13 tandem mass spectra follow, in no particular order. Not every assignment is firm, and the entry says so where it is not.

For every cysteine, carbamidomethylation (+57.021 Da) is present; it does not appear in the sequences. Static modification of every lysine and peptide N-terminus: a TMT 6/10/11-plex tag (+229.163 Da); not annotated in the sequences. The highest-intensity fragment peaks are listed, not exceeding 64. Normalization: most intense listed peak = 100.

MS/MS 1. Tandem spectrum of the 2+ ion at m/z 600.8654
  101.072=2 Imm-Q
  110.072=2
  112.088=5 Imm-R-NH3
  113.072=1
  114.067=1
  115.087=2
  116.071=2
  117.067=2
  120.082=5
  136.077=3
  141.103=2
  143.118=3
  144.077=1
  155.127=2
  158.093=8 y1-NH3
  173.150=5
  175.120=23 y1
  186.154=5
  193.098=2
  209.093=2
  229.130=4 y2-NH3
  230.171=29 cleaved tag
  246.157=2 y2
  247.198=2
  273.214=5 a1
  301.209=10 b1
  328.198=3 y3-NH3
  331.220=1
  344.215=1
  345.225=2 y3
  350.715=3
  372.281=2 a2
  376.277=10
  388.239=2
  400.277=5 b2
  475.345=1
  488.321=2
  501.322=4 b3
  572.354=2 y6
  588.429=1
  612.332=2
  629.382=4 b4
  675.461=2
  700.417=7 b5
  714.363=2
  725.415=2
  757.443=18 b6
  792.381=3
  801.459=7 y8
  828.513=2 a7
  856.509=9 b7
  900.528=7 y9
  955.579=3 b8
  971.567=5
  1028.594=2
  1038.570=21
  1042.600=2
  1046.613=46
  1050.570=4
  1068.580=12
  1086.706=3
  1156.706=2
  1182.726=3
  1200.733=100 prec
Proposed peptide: AVTQAGVVAR
Confidence in the match: very high, 99%
PTMs: only the fixed ones; Calculated monoisotopic mass: 1199.7189 Da; Precursor error: -2.2 ppm; Order not fixed by the main ion series: none

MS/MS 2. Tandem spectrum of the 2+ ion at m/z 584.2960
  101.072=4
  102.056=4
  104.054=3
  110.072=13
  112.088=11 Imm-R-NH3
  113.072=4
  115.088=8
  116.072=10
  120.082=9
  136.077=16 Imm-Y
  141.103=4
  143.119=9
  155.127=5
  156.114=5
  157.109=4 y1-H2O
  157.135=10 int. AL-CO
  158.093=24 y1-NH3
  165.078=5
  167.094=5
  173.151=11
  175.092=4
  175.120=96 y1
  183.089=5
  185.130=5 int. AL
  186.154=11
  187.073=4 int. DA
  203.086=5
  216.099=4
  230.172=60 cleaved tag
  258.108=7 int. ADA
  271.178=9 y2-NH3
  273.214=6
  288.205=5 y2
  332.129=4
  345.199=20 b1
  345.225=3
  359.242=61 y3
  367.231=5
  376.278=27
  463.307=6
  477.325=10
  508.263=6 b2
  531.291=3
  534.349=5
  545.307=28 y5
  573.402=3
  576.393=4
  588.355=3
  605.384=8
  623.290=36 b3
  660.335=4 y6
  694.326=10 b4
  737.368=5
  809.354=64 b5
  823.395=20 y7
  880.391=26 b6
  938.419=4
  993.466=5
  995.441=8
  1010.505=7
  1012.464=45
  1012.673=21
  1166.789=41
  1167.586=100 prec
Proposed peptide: DYDADALR
Confidence in the match: high, 95%
PTMs: only the fixed ones; Calculated monoisotopic mass: 1166.5771 Da; Precursor error: +0.3 ppm; Order not fixed by the main ion series: none

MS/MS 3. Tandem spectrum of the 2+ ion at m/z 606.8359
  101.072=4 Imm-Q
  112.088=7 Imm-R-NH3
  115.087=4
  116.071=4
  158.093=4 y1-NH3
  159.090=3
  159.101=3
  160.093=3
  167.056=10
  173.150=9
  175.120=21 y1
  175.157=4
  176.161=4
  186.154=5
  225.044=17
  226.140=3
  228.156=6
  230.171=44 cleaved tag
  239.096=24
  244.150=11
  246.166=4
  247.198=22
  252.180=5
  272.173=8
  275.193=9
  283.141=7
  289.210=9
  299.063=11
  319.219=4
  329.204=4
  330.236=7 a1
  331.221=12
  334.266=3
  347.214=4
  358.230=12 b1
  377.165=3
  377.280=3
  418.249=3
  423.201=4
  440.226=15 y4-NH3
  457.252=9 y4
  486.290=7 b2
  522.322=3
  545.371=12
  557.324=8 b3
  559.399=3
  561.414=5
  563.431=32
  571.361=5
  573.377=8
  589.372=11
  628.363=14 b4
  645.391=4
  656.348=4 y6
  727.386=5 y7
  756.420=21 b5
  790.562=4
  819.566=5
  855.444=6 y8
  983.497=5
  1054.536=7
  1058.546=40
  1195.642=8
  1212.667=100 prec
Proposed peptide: QQAAQPGQR
Confidence in the match: high, 85%
PTMs: only the fixed ones; Calculated monoisotopic mass: 1211.6574 Da; Precursor error: -0.1 ppm; Order not fixed by the main ion series: P6-Q8

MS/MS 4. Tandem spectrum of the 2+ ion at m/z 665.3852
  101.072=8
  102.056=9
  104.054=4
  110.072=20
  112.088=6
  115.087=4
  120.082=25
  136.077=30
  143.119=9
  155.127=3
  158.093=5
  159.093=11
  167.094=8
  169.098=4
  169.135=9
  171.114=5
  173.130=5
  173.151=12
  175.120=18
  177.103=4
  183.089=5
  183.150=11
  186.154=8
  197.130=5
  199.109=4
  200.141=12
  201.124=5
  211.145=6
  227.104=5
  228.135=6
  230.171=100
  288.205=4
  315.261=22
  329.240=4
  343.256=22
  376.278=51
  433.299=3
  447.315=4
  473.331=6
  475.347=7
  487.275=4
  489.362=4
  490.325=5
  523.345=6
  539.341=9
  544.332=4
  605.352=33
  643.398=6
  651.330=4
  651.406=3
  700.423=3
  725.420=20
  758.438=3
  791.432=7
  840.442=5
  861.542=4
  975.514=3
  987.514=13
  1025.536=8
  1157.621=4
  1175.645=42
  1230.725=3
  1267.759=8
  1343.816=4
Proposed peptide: unknown

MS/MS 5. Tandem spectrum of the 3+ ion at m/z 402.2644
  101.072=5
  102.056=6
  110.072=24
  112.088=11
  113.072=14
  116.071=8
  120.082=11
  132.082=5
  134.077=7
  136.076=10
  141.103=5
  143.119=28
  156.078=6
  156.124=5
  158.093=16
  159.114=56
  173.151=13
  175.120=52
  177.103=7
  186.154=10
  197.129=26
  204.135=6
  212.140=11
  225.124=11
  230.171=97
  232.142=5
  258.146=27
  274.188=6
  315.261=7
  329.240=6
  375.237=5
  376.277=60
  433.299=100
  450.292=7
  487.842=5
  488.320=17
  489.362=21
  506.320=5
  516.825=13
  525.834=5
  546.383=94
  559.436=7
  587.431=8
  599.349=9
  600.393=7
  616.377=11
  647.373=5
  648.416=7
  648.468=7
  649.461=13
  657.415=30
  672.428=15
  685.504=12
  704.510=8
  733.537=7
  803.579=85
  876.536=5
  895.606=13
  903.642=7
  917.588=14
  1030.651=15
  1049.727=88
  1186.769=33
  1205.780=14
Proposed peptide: unknown

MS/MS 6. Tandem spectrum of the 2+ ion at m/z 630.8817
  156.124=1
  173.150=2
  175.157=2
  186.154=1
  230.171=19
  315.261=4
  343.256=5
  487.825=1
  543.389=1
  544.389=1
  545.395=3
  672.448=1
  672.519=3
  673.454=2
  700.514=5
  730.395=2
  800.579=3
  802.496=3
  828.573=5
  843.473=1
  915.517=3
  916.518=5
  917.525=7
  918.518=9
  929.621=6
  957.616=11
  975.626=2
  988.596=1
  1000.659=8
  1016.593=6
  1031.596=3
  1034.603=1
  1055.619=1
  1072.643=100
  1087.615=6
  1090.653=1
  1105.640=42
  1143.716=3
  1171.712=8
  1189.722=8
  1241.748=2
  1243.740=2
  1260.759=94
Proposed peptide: no peptide assigned

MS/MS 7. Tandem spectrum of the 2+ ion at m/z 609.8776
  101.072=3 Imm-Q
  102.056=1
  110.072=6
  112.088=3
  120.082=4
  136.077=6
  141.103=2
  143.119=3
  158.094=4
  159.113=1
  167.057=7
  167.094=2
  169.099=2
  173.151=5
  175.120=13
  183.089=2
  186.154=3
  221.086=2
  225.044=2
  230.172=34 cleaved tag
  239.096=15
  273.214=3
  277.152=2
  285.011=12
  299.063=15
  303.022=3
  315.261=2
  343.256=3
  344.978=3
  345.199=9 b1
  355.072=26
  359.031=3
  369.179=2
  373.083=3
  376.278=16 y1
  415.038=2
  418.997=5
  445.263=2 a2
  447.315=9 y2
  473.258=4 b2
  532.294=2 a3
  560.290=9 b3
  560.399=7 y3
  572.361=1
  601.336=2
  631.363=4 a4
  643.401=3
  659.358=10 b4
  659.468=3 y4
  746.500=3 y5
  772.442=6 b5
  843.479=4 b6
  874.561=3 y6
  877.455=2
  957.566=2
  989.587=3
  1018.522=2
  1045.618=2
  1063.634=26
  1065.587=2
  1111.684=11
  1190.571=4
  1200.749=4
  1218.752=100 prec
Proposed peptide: DQSVIAK
Confidence in the match: high, 95%
PTMs: only the fixed ones; Calculated monoisotopic mass: 1217.7385 Da; Precursor error: +1.7 ppm; Order not fixed by the main ion series: none

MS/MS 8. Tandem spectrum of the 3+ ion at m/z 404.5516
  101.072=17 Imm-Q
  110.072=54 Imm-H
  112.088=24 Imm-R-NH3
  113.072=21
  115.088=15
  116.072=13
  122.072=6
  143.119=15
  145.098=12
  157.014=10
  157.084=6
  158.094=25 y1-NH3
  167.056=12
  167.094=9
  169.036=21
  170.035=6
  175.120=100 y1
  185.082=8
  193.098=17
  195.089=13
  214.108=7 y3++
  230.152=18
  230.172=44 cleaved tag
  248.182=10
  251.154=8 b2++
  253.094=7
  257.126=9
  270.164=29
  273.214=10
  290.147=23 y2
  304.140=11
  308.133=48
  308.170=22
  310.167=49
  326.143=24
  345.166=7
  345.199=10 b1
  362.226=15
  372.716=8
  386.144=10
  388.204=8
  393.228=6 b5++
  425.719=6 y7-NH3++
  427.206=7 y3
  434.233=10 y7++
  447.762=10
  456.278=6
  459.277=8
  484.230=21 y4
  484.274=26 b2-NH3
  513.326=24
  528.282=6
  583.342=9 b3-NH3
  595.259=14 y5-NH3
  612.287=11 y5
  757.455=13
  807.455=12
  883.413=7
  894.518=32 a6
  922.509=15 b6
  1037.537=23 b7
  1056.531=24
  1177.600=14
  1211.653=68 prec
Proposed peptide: DRVQGHDR
Confidence in the match: high, 95%
PTMs: only the fixed ones; Calculated monoisotopic mass: 1210.6370 Da; Precursor error: -3.3 ppm; Order not fixed by the main ion series: none

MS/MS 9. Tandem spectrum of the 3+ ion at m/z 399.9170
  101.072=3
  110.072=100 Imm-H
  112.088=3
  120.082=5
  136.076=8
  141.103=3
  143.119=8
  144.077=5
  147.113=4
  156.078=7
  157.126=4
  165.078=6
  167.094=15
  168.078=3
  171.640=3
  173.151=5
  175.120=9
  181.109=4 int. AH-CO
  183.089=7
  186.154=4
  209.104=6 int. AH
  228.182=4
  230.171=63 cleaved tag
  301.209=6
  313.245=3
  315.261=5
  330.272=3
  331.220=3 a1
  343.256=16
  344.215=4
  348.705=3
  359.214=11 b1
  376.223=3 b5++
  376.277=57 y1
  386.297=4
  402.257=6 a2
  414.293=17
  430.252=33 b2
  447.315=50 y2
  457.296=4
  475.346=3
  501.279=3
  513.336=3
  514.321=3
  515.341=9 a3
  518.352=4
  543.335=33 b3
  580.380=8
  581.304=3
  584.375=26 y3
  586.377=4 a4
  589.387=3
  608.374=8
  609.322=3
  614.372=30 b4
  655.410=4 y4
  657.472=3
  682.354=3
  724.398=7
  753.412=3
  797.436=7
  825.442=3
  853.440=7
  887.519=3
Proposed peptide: EAIAHAK
Confidence in the match: high, 90%
PTMs: only the fixed ones; Calculated monoisotopic mass: 1196.7283 Da; Precursor error: +0.7 ppm; Order not fixed by the main ion series: none

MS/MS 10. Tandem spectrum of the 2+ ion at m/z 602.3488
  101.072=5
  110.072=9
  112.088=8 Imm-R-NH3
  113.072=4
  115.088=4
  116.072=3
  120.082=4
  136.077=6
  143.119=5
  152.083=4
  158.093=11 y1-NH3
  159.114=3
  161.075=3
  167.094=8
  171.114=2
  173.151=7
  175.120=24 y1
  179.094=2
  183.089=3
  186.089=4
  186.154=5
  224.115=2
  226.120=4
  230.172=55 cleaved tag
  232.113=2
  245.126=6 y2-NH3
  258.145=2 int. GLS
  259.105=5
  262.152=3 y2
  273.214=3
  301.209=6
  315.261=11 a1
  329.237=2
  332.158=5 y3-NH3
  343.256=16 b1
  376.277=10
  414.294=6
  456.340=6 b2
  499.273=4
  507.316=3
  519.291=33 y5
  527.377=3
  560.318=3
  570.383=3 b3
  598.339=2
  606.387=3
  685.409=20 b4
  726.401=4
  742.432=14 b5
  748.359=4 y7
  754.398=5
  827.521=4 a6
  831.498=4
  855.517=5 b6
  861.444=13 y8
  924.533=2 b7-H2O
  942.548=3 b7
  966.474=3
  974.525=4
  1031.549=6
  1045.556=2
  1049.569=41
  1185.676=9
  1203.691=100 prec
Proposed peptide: IINDGLSSR
Confidence in the match: very high, 98%
PTMs: only the fixed ones; Calculated monoisotopic mass: 1202.6822 Da; Precursor error: +0.7 ppm; Order not fixed by the main ion series: none

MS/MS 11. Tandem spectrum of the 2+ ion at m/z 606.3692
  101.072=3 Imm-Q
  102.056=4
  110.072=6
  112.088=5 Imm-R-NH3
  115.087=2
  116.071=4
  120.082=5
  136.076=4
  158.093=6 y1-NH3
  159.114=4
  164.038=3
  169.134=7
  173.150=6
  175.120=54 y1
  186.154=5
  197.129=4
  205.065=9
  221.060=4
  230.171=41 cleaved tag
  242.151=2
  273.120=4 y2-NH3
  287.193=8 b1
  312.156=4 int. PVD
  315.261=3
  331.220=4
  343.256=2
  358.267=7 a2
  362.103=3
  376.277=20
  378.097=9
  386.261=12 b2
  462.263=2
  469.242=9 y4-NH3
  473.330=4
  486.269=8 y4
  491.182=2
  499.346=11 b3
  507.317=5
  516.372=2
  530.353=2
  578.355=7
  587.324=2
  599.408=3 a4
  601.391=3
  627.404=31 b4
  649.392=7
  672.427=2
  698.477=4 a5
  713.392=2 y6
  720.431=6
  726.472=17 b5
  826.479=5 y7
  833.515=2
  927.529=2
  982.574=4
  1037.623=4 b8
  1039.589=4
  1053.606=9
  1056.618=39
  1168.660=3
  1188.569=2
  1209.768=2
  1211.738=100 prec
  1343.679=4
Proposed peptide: GVLQVPVDR
Confidence in the match: moderate, 80%

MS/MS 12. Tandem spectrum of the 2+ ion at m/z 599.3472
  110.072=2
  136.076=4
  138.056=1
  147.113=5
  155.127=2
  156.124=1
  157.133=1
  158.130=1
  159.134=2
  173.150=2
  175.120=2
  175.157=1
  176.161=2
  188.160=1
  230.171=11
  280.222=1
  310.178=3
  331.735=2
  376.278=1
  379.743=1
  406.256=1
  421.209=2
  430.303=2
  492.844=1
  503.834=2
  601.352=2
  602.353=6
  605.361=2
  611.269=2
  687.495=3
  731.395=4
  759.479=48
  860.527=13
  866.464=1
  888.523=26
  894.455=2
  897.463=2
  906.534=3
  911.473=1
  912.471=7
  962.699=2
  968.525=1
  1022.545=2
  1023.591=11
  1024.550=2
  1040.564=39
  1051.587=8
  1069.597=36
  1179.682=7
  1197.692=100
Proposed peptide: unidentified

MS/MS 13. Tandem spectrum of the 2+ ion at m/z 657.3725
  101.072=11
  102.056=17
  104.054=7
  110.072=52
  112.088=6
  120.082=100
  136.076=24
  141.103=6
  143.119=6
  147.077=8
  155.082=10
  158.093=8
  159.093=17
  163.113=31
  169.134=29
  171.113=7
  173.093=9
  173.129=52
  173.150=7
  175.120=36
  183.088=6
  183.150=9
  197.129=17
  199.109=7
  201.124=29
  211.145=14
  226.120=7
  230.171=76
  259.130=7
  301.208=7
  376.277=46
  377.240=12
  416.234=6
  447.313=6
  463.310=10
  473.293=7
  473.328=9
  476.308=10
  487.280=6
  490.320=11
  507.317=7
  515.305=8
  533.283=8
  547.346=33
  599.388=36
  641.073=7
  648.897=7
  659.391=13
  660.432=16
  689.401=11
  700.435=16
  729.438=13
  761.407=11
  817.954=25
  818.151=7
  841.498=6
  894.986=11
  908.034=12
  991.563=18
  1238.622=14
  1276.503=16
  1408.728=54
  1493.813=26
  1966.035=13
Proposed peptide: unidentified

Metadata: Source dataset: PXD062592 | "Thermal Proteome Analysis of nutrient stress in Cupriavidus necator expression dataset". The sample is from Cupriavidus necator H16. Enzyme used for proteolysis: trypsin. Spectra from Q Exactive. The peak lists were processed by MaxQuant, which moves fragments of known charge to their 1+ m/z.